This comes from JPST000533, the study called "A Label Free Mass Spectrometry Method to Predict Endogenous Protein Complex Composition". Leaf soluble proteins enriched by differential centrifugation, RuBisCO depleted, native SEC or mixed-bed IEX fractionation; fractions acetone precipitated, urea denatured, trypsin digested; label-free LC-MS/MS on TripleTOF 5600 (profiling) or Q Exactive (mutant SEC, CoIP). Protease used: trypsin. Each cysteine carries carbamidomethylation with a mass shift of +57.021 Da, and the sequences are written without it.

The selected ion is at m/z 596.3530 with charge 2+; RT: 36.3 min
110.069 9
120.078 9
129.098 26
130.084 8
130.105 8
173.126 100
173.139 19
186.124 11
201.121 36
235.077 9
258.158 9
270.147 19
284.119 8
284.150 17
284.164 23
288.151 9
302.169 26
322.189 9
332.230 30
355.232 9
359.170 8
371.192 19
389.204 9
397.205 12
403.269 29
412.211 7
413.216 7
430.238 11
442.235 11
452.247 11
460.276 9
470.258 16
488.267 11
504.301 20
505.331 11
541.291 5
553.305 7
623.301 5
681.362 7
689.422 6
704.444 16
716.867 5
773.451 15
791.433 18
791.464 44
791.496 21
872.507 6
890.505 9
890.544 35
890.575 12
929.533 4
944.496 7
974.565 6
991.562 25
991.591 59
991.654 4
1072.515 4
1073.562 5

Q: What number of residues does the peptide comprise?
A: It contains 12 residues.

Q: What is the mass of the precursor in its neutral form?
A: It comes to 1190.691 Da, via (m/z − 1.00728) × 2.

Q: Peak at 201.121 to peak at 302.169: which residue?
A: The residue matching the gap of 101.048 is threonine (T), residue mass 101.048.

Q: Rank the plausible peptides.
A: TVTVSSLTAGKK 0.99

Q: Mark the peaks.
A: y1-NH3 = 130.084, a2 = 173.126, GK internal = 186.124, b2 = 201.121, b3-H2O = 284.164, b3 = 302.169, y3 = 332.230, SSLT internal = 389.204, y4 = 403.269, a5 = 460.276, b5-H2O = 470.258, b5 = 488.267, y7 = 704.444, y8-H2O = 773.451, y8 = 791.464, y9-H2O = 872.507, y9 = 890.544, y10-NH3 = 974.565, y10 = 991.591

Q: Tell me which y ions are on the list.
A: y3, y4, y7, y8, y9 and y10.

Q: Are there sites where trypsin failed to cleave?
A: 1, namely after K11.